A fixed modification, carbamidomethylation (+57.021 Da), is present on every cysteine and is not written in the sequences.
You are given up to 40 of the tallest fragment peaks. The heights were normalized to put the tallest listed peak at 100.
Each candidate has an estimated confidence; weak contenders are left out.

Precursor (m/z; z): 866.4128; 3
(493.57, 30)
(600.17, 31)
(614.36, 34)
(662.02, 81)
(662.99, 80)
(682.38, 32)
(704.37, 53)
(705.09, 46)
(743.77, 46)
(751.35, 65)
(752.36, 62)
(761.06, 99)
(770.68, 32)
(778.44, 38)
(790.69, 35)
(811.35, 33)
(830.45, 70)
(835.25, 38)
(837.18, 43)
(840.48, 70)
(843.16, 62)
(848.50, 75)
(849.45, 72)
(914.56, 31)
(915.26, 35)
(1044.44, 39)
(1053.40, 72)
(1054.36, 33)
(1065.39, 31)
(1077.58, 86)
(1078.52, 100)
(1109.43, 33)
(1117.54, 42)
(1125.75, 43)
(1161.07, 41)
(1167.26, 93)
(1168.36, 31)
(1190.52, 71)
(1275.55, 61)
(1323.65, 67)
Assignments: 751.35 -> y7 | 914.56 -> y8 +Y | 1077.58 -> y9 +Y | 1190.52 -> y10 +I | 1053.40 -> y18 2+ | 1117.54 -> y19 2+ +E | 1167.26 -> y20 2+ +V | 778.44 -> y20 3+ | 704.37 -> b12 2+ | 761.06 -> b13 2+ +I
What it could be:
* TYVENM(ox)KPDQNAIYYFAADSIK (confidence 90%)
PTMs: oxidation on M6
Theoretical neutral mass: 2596.2156 Da
Mass error: +0.4 ppm
Bond coverage: 7 of 21
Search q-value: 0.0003
Protein match: Histidine kinase/HSP90-like ATPase domain-containing protein (KP509_31G021500, A0A8T2QW36)
Protein positions: 552-573
Taxon: Ceratopteris richardii

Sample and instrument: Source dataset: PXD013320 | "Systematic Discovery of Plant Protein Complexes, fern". Material from Ceratopteris richardii was analysed. The sample: run type: fraction series; material: frond extract; extract: native extract, size exclusion chromatography. Proteins were proteolysed with trypsin. Mass spectrometer: Orbitrap Fusion. Low-resolution MS/MS; allow 0.5 m/z on fragment masses.